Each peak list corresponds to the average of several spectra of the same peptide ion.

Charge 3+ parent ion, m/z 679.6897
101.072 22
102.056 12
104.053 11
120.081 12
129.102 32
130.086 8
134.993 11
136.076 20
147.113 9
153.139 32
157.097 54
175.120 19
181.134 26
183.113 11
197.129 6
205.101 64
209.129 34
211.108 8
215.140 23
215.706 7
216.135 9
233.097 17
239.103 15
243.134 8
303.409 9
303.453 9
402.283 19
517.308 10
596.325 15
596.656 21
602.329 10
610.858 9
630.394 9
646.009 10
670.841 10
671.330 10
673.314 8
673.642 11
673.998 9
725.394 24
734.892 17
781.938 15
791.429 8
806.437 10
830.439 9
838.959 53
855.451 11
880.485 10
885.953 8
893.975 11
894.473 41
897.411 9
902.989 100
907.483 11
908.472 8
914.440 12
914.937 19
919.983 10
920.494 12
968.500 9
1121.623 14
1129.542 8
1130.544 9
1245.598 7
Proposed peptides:
- TMQNLNDRLASYLDKVR (0.99)
Formula: C86H145N27O28S
Explained intensity: 45%
Bonds covered: 11 of 16
Residues whose order the peaks leave open: N6-D7, R8-A10, S11-Y12, K15-V16
Ion assignments:
  101.072 imm Q
  104.053 imm M
  136.076 imm Y
  175.120 y1
  205.101 a2
  233.097 b2
  402.283 y3
  517.308 y4
  602.329 y15^3
  610.858 y10^2
  630.394 y5
  646.009 y16^3
  725.394 y12^2
  781.938 y13^2
  830.439 y14-NH3^2
  838.959 y14^2
  880.485 y7
  893.975 y15-H2O^2
  894.473 y15-NH3^2
  902.989 y15^2
  968.500 y16^2

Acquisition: Sample species: Escherichia coli. The peptide ions were fragmented by HCD.